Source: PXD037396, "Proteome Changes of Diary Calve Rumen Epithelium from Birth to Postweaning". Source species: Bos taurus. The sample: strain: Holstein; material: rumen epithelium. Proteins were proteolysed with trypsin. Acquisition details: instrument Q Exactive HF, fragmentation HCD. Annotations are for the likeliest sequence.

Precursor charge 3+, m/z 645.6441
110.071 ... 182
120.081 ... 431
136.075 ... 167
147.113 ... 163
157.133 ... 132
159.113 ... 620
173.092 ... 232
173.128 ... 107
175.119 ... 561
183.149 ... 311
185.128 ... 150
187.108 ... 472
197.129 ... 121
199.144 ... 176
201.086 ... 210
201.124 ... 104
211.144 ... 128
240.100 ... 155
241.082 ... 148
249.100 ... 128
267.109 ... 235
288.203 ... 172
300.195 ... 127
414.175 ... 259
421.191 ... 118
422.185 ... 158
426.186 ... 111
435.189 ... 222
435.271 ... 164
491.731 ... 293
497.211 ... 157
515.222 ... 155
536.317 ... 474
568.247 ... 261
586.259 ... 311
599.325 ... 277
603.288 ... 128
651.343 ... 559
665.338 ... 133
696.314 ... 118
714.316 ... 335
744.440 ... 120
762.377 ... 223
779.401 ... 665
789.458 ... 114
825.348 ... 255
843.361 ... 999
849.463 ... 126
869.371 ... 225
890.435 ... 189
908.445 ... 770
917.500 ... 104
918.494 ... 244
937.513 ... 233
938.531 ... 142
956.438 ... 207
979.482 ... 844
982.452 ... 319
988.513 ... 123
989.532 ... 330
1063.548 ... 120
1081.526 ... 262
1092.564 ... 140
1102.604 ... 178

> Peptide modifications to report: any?
No, none.

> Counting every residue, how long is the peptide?
It has 16 residues.

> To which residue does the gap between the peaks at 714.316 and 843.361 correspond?
The difference is 129.045, which corresponds to glutamate (E), residue mass 129.043.

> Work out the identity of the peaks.
175.12 -> y1 +R, 288.20 -> y2 +L, 435.27 -> y3 +F, 536.32 -> y4 +T, 651.34 -> y5 +D, 779.40 -> y6 +Q, 908.45 -> y7 +E, 979.48 -> y8 +A, 1092.56 -> y9 +L, 267.11 -> b2 +EH, 414.18 -> b3 +F, 515.22 -> b4 +T, 586.26 -> b5 +A, 714.32 -> b6 +Q, 843.36 -> b7 +E, 422.19 -> b7 2+, 956.44 -> b8 +L, 762.38 -> y6-NH3, 890.44 -> y7-H2O, 249.10 -> b2-H2O, 497.21 -> b4-H2O, 568.25 -> b5-H2O, 696.31 -> b6-H2O, 825.35 -> b7-H2O, 157.13 -> LA-CO internal, 173.09 -> TA internal, 185.13 -> LA internal, 201.09 -> AE internal, 110.07 -> imm H, 120.08 -> imm F

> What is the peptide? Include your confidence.
* EHFTAQELAEQDTFLR (high, 99%)

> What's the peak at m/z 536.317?
The ion observed at m/z 536.317 is y4. It represents the last 4 residues (TFLR), charge 1+.

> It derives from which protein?
Uridylate-specific endoribonuclease (ENDOU, A6QLQ8), residues 219 to 234.

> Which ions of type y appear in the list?
y1, y2, y3, y4, y5, y6, y7, y8 and y9.

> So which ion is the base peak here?
Peak at m/z 843.361, assigned b7: the first 7 residues (EHFTAQE), charge 1+.